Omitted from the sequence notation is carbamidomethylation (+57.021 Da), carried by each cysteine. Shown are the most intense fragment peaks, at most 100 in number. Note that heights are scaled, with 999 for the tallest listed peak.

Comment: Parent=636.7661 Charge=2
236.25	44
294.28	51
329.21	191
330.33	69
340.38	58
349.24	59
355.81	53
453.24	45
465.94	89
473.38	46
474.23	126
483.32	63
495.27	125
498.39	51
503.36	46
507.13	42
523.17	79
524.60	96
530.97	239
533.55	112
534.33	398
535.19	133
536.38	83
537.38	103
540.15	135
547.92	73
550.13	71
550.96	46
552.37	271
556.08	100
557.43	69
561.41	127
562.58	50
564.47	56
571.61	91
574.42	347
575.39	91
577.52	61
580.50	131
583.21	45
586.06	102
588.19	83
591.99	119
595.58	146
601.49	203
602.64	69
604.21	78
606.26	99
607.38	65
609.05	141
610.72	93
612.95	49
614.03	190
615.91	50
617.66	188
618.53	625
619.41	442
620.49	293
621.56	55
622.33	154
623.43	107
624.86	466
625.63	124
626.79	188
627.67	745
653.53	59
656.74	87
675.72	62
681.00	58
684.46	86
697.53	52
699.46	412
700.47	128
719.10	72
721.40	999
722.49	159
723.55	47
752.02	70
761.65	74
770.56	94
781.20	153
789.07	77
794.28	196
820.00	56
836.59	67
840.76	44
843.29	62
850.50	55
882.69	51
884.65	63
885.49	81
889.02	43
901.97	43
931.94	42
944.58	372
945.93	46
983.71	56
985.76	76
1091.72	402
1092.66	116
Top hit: DATTYFGGMFY (0.99)
Elemental formula: C60H77N11O18S; Matched intensity: 35%; Observed mass: 1271.518 Da; Termini: one end was not made by the enzyme; Order not shown by the fragments: D1-Y5, G7-M9
Marked peaks: 721.40 y6, 627.67 prec-H2O²⁺, 699.46 b6, 1091.72 b10, 534.33 b5-H2O, 944.58 b9, 574.42 y5, 552.37 b5, 329.21 y2, 722.49 y6+i, 535.19 b5-H2O+i, 700.47 b6+i, 1092.66 b10+i, 575.39 y5+i

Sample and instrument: The sample derives from Selaginella moellendorffii. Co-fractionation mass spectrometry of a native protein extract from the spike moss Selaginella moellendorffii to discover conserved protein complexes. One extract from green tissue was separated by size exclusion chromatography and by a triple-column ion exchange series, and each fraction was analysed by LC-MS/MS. Recorded for this sample: run type: fraction series; material: green tissue; extract: native protein extract, size exclusion chromatography; fraction: SEC fraction 30. Enzymatic digestion was performed using trypsin. MS/MS acquired on Orbitrap Fusion Lumos. Expect fragment mass errors of up to 0.5 m/z.